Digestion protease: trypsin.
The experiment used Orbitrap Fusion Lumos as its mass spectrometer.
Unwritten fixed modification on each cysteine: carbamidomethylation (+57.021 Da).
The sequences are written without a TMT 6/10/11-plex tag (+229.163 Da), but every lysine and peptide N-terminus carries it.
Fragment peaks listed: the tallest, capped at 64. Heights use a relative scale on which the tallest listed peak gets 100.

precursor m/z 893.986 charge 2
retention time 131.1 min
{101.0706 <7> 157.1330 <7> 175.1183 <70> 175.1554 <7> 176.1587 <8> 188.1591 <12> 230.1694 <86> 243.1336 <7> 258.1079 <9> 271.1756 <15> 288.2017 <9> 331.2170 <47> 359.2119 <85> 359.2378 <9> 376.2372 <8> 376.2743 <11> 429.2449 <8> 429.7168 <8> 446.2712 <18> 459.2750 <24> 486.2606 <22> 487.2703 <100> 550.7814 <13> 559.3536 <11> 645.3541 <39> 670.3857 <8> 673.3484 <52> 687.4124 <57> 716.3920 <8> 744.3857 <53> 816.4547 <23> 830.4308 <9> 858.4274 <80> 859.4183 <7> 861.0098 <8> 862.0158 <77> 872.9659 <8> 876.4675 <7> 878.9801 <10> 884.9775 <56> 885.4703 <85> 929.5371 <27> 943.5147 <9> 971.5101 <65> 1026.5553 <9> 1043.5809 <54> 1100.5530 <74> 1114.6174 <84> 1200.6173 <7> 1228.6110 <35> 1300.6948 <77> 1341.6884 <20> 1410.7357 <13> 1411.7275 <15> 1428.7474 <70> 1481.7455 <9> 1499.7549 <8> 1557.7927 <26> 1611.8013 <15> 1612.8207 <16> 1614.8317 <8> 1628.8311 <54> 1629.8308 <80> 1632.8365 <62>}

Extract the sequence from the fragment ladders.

The precursor's neutral mass is 1785.957 Da, given m/z 893.986 and charge 2+.

The y ions, taken from the C-terminus, build up from water plus a proton (19.018):
y1 175.1183: +156.1005 = R
y2 288.2017: +113.0834 = L/I
y3 359.2378: +71.0361 = A
y4 446.2712: +87.0334 = S
y5 559.3536: +113.0824 = L/I
y6 687.4124: +128.0588 = Q
y7 816.4547: +129.0423 = E
y8 929.5371: +113.0824 = L/I
y9 1043.5809: +114.0438 = N
y10 1114.6174: +71.0365 = A
y11 1300.6948: +186.0774 = W
How far from the last y ion to MH+? 486.27 = a gap (could be A + W, or E + Q, after taking off the terminal +229.16, in either order)

Here is the b series, read from the N-terminus and starting from a proton (1.007):
b1 359.2119: +358.2046 = E with the terminal +229.16
b2 487.2703: +128.0584 = Q
b3 673.3484: +186.0781 = W
b4 744.3857: +71.0373 = A
b5 858.4274: +114.0417 = N
b6 971.5101: +113.0827 = L/I
b7 1100.5530: +129.0429 = E
b8 1228.6110: +128.0580 = Q
b9 1341.6884: +113.0774 = L/I
b11 1499.7549: +158.0665 = a gap (could be A + S, or G + T, in either order)
The gap from the last b ion to the whole peptide (MH+, less water) is 269.20, which corresponds to a gap (could be L/I + R, in either order)

Peptide match EQWANLEQLSAIR; calc. mass 1785.958 Da. The ladders do not distinguish L from I.

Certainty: 99%
Matched peaks:
- 175.12: y1
- 288.20: y2
- 359.24: y3
- 446.27: y4
- 559.35: y5
- 687.41: y6
- 816.45: y7
- 929.54: y8
- 1043.58: y9
- 1114.62: y10
- 1300.69: y11
- 359.21: b1
- 487.27: b2
- 673.35: b3
- 744.39: b4
- 858.43: b5
- 971.51: b6
- 1100.55: b7
- 1228.61: b8
- 1341.69: b9
- 1499.75: b11
- 271.18: y2-NH3
- 429.24: y4-NH3
- 670.39: y6-NH3
- 1026.56: y9-NH3
- 1481.75: b11-H2O
- 331.22: a1
- 459.28: a2
- 645.35: a3
- 716.39: a4
- 830.43: a5
- 943.51: a6
- 1200.62: a8
- 884.98: parent-H2O^2
- 885.47: parent-NH3^2
- 243.13: internal LE
- 258.11: internal EQ
- 101.07: immonium Q
- 230.17: cleaved tag